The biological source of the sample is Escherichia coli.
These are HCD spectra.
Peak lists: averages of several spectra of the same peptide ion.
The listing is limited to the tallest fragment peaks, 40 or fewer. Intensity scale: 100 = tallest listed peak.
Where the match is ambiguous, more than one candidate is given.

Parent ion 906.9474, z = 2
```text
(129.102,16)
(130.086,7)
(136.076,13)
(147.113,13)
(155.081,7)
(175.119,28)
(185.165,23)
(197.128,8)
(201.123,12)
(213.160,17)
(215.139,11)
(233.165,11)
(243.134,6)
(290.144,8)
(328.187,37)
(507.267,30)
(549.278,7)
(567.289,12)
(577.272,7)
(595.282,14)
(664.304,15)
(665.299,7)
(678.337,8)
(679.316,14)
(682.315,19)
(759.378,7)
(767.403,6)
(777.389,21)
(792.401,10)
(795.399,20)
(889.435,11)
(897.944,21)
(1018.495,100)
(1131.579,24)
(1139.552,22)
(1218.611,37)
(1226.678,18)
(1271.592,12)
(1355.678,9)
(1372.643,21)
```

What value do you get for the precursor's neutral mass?
That works out to 1811.880 Da: (m/z − 1.00728) × 2.

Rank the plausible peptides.
1. ELTNHSLPEIGDAFGGR: confident, 99%

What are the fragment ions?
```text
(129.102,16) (none)
(130.086,7) (none)
(136.076,13) (none)
(147.113,13) (none)
(155.081,7) (none)
(175.119,28) (y1)
(185.165,23) (none)
(197.128,8) (none)
(201.123,12) (int SL)
(213.160,17) (none)
(215.139,11) (a2)
(233.165,11) (none)
(243.134,6) (b2)
(290.144,8) (none)
(328.187,37) (none)
(507.267,30) (y5)
(549.278,7) (none)
(567.289,12) (a5)
(577.272,7) (b5-H2O)
(595.282,14) (b5)
(664.304,15) (b6-H2O)
(665.299,7) (b6-H2O M+1)
(678.337,8) (y13 2+)
(679.316,14) (y7)
(682.315,19) (b6)
(759.378,7) (none)
(767.403,6) (a7)
(777.389,21) (b7-H2O)
(792.401,10) (y8)
(795.399,20) (b7)
(889.435,11) (none)
(897.944,21) (precursor-H2O 2+)
(1018.495,100) (y10)
(1131.579,24) (y11)
(1139.552,22) (none)
(1218.611,37) (y12)
(1226.678,18) (none)
(1271.592,12) (none)
(1355.678,9) (y13)
(1372.643,21) (none)
```